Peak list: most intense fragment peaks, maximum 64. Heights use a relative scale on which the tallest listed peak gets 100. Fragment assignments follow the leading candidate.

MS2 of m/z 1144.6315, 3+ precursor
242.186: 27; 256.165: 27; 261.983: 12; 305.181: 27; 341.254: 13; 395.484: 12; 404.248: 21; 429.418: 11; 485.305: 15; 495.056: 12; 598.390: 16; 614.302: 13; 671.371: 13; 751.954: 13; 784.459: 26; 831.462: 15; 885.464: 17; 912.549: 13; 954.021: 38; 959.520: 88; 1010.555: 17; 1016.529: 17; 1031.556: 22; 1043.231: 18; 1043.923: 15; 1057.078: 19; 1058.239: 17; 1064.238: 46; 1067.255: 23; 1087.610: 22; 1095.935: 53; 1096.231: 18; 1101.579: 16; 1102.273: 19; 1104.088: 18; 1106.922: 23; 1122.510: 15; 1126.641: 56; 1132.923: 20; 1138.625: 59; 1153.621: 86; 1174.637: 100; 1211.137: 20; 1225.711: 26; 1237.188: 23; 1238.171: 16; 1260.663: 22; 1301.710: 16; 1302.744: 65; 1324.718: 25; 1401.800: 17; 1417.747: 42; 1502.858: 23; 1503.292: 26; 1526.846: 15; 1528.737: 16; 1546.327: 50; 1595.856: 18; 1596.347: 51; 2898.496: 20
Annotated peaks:
mz,ion
305.181,y3 +ASK
404.248,y4 +V
831.462,y9
959.520,y11 +GA
1087.610,y12 +K
1174.637,y13 +S
1302.744,y14 +K
1401.800,y15 +V
1502.858,y16 +T
954.021,y19^2 +QEF
1104.088,y22^2 +GKD
1153.621,y23^2 +V
1211.137,y24^2 +D
1260.663,y25^2 +V
1324.718,y26^2 +K
1417.747,y28^2 +GE
1546.327,y31^2 +SGL
1595.856,y32^2 +V
1064.238,y32^3
242.186,b2 +IK
341.254,b3 +V
485.305,b5 +SG
598.390,b6 +L
784.459,b8 +GE
912.549,b9 +K
1126.641,b11 +VD
1225.711,b12 +V
1237.188,b23^2
885.464,y10-NH3
1138.625,precursor-H2O^3
1596.347,y32^2 iso1
Sequence: IKVSGLGEKVDVGKDQEFTVKSKGAGGQGKVASK (99%)
Monoisotopic mass: 3430.8784 Da
Explained intensity: 67%
Bonds covered: 19 of 33
Protein's organism: Homo sapiens
Observed mass: 3430.873 Da
Residues whose order the peaks leave open: I1-K2, S4-G5, G7-E8, G13-D15, Q16-F18, G24-A25, G26-K30, A32-K34

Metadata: The sample is from Homo sapiens. Sample details: clinical group: rheumatoid arthritis; material: CD14+ monocytes; method: LC-MS/MS Q Exactive. Digestion of the proteins employed trypsin. Fragmentation | HCD.